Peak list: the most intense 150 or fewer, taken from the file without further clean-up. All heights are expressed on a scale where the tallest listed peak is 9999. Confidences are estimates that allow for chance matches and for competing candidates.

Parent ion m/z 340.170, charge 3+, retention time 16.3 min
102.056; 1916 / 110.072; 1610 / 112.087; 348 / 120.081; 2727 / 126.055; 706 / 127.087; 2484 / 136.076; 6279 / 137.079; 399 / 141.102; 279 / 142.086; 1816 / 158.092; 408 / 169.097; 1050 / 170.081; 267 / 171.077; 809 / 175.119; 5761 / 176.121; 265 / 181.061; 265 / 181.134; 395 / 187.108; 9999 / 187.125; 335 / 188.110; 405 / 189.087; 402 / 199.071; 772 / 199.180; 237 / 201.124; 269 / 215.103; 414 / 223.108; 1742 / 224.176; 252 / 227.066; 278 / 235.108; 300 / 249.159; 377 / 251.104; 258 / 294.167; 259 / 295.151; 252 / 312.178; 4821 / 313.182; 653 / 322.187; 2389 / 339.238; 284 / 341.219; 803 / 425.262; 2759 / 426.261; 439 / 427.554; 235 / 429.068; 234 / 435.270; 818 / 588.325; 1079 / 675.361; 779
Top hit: DVESYIHR (very high, 99%)
Modified residues: none | Formula: C44H67N13O15 | Bonds covered: 6 of 7 | Residues the ladder does not order: D1-V2
Explained peaks: y1+ at 175.119; y2+ at 312.178; y3+ at 425.262; y4+ at 588.325; y5+ at 675.361; b2+ at 215.103; y1-NH3+ at 158.092; y2-H2O+ at 294.167; y2-NH3+ at 295.151; a2+ at 187.108; internal SY-CO at 223.108; internal SY at 251.104; E immonium at 102.056; H immonium at 110.072; R-NH3 immonium at 112.087; Y immonium at 136.076; Y immonium iso1 at 137.079; y1+ iso1 at 176.121; a2+ iso1 at 188.110; y2+ iso1 at 313.182; y3+ iso1 at 426.261

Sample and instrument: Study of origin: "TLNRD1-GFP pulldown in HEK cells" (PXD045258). This one is from Homo sapiens. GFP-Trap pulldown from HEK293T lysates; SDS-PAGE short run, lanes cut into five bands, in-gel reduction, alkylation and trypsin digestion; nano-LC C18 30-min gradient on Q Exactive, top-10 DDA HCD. The sample: strain: HEK293T; material: cell lysate; genotype: transient expression of GFP-TLNRD1; treatment: GFP-TLNRD1 bait; medium: DMEM with 10% fetal bovine serum; extract: GFP-Trap pulldown. Proteins were digested with trypsin. MS2 spectra: HCD, acquired on Orbitrap Fusion Lumos.